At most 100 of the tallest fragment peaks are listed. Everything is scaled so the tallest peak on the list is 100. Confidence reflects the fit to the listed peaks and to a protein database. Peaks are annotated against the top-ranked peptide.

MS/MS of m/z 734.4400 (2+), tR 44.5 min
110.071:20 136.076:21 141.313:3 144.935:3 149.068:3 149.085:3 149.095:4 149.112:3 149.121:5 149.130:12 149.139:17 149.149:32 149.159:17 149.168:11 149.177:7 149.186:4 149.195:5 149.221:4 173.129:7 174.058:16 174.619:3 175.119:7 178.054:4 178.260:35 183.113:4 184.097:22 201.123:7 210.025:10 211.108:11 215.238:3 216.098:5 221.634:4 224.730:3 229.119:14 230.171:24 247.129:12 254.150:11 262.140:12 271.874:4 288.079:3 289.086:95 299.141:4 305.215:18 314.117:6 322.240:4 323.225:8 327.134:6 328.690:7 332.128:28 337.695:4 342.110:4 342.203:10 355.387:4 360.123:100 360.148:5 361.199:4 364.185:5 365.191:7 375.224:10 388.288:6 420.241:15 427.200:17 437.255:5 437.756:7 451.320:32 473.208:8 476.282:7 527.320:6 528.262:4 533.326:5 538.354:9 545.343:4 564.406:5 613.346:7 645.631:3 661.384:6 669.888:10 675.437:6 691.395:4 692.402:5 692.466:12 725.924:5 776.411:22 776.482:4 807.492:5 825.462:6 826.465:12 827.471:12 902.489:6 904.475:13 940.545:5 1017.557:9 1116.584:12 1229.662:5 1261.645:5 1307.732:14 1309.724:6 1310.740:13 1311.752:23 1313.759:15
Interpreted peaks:
  451.320 y1
  776.411 b4
  305.215 cleaved tag
  420.241 b1
  904.475 b5
  692.466 y3
  1017.557 b6
  661.384 b3
  675.437 y3-NH3
  533.326 b2
  564.406 y2
  725.924 parent-NH3(2+)
  807.492 y4
Shortlist:
1. [TMTpro]-DLQDQLK[TMTpro] | high, 90%
Modified residues: a TMTpro tag on the N-terminus and a TMTpro tag on K7
Molecular formula: C52[13C]14H112N12[15N]4O20
Calculated mass: 1466.8590 Da
Precursor mass error: +4.4 ppm
Backbone bonds with an ion: 6 of 6
Order not fixed by the main ion series: none

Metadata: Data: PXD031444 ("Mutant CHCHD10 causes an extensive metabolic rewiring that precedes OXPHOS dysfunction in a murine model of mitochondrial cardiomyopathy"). Species of origin: Mus musculus. Sample conditions: material: heart. The peptides come from proteins digested with trypsin. Precursors were fragmented using HCD; instrument: Orbitrap Fusion Lumos.